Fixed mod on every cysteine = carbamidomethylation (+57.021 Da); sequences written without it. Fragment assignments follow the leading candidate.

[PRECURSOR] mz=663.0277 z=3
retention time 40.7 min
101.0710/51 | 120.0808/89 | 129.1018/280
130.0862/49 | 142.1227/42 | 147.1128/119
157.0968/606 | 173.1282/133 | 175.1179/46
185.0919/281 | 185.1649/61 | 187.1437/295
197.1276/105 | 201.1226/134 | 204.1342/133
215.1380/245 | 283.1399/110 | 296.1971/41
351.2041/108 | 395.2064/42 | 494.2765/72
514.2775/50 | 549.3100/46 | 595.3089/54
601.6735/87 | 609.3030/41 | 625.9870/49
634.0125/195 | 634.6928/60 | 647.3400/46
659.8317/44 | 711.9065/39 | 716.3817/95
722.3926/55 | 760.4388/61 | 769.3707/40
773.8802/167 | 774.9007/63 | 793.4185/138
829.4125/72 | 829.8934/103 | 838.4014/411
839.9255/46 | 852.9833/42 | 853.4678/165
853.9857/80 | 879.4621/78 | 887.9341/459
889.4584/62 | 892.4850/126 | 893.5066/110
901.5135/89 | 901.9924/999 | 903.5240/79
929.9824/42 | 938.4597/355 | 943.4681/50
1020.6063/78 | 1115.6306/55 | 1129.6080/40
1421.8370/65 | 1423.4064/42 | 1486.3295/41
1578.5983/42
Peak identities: 175.1179 y1 +R, 395.2064 y3 +GY, 494.2765 y4 +V, 609.3030 y5 +D, 722.3926 y6 +I, 793.4185 y7 +A, 892.4850 y8 +V, 1020.6063 y9 +K, 760.4388 y14 2+, 852.9833 y16 2+ +GQ, 901.5135 y17 2+ +P, 185.0919 b2 +SP, 157.0968 a2, 101.0710 imm(Q)
First choice: SPPGQVTEAVKVAIDVGYR as its M+1 isotope - 0.60; or SPPGQ(deam)VTEAVKVAIDVGYR - 0.30
Neutral mass: 1986.061 Da (M+1 peak)

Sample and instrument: The sample originates from Homo sapiens. Proteins were digested with trypsin. The technique used to fragment the peptides was HCD.